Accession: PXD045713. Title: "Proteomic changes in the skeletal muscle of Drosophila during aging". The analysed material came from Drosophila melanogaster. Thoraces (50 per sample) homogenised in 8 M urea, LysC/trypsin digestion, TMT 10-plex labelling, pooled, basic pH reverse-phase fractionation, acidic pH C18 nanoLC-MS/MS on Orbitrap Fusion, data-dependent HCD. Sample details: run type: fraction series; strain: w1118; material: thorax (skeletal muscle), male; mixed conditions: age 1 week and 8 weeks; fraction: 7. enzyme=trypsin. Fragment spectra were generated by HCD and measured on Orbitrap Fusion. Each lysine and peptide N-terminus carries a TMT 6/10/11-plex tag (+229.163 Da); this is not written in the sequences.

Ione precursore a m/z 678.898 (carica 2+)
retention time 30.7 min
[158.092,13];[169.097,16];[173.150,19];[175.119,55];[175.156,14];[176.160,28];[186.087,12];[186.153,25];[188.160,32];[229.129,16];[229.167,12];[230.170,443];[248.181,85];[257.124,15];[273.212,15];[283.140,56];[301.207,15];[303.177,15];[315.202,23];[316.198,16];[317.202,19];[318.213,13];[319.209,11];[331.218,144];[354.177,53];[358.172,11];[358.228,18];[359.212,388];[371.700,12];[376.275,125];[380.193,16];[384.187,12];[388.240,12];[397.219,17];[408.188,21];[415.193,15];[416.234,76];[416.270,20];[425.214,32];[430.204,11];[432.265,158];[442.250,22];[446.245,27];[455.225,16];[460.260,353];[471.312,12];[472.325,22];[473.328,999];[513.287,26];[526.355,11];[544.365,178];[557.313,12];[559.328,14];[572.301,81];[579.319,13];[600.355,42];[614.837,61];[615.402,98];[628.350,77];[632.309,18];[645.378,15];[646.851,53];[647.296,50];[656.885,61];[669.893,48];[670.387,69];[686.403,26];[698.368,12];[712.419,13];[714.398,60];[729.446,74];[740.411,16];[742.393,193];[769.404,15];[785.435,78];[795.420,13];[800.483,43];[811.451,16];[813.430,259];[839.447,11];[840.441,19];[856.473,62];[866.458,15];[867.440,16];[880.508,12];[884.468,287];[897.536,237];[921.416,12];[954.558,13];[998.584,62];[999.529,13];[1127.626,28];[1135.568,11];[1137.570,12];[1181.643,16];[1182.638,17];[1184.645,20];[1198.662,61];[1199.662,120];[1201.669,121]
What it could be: {"ETPANAAPK": 0.99}
Monoisotopic mass: 1355.7815 Da
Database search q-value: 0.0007
Protein: Relative of woc, isoform C (row, A0A0B4KER0)
Protein positions: 589-597
Order not shown by the fragments: none
Annotation:
158.092  internal AN-CO
169.097  internal PA
186.087  internal AN
230.170  whole tag
257.124  internal ANA
283.140  internal PAN
331.218  a1
354.177  internal PANA
359.212  b1
376.275  y1
384.187  internal TPAN
425.214  internal PANAA
432.265  a2
442.250  b2-H2O
460.260  b2
473.328  y2
526.355  y3-H2O
544.365  y3
557.313  b3
600.355  a4
615.402  y4
628.350  b4
669.893  p-H2O(2+)
670.387  p-NH3(2+)
712.419  y5-NH3
714.398  a5
729.446  y5
742.393  b5
785.435  a6
795.420  b6-H2O
800.483  y6
813.430  b6
856.473  a7
866.458  b7-H2O
867.440  b7-NH3
880.508  y7-NH3
884.468  b7
897.536  y7
998.584  y8